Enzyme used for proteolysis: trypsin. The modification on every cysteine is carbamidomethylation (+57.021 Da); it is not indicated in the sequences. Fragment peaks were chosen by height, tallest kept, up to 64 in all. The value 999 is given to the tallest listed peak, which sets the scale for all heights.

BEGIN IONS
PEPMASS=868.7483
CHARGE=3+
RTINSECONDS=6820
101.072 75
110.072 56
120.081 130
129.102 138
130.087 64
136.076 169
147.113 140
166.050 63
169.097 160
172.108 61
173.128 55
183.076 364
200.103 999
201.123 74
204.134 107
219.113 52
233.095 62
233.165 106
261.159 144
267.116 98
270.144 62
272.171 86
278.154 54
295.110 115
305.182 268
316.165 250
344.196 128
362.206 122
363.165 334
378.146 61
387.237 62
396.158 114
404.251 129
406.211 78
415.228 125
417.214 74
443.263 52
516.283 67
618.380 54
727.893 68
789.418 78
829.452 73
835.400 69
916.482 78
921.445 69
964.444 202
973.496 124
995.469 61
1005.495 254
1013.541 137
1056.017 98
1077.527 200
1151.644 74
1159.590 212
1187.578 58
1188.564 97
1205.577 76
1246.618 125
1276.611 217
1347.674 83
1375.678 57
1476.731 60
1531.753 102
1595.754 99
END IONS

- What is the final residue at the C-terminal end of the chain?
  That is lysine (K).

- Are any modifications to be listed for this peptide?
  Yes. To be listed: oxidation on M11.

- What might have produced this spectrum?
  AQYMTPAFVTM[+15.9949]TSPCHFTLVTGK
ID confidence: very strong, 99%

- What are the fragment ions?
  101.072 (imm. Q) | 110.072 (imm. H) | 120.081 (imm. F) | 129.102 (y1-18) | 130.087 (y1-17) | 136.076 (imm. Y) | 147.113 (y1) | 169.097 (PA internal) | 172.108 (a2) | 173.128 (VT-28 internal) | 183.076 (b2-17) | 200.103 (b2) | 201.123 (VT internal) | 204.134 (y2) | 219.113 (AF internal) | 233.095 (MT internal) | 267.116 (YM-28 internal) | 270.144 (TPA internal) | 295.110 (YM internal) | 305.182 (y3) | 316.165 (PAF internal) | 344.196 (FTL-18 internal) | 362.206 (FTL internal) | 363.165 (b3) | 378.146 (YMT-18 internal) | 396.158 (YMT internal) | 404.251 (y4) | 417.214 (TPAF internal) | 516.283 (PAFVT internal) | 618.380 (y6) | 921.445 (y16(2+)) | 973.496 (y18-64(2+)) | 1005.495 (y18(2+)) | 1056.017 (y19(2+)) | 1159.590 (y10) | 1246.618 (y11) | 1347.674 (y12) | 1531.753 (y14-64) | 1595.754 (y14)

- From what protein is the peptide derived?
  Ectonucleotide pyrophosphatase/phosphodiesterase family member 7 (Enpp7, Q3TIW9), residues 61 to 83.